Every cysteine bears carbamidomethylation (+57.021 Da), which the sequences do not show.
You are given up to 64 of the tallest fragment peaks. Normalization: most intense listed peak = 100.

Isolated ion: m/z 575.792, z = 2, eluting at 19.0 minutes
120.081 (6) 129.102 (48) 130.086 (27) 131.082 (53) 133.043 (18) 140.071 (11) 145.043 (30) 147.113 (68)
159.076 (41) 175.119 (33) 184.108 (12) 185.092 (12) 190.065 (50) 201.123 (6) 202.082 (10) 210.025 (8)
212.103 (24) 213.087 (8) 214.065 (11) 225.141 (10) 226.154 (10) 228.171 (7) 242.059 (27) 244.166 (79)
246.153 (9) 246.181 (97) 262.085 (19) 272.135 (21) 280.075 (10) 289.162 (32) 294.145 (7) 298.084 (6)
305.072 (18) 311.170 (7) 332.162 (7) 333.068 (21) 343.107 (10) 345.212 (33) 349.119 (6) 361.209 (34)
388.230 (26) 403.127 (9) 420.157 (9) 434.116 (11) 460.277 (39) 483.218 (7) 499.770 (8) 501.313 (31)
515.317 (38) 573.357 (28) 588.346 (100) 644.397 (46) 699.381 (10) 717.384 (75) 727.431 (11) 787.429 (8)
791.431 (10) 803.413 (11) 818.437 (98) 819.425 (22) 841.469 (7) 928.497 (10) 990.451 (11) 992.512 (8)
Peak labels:
y1	147.113
y2	246.181
y3	361.209
y4	460.277
y5	573.357
y6	644.397
y7	791.431
y9	992.512
b2	159.076
y1-18	129.102
y1-17	130.086
y2-18	228.171
y7-64	727.431
a2	131.082
int. M[Oxidation]AI	332.162
int. SNM[Oxidation]	349.119
int. ASNM[Oxidation]	420.157
Possible peptides: {"SASNM[Oxidation]AIVDVK": "very strong"}
Molecular formula: C47H83N13O18S | Theoretical neutral mass: 1149.5700 Da | Protein's organism: Homo sapiens

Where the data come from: The sample analysed here came from Homo sapiens. Conditions of this sample: material: serum; clinical group: HLA-conferred type 1 diabetes risk. Proteolysis was carried out with trypsin. MS instrument: Q Exactive HF | fragmentation: HCD.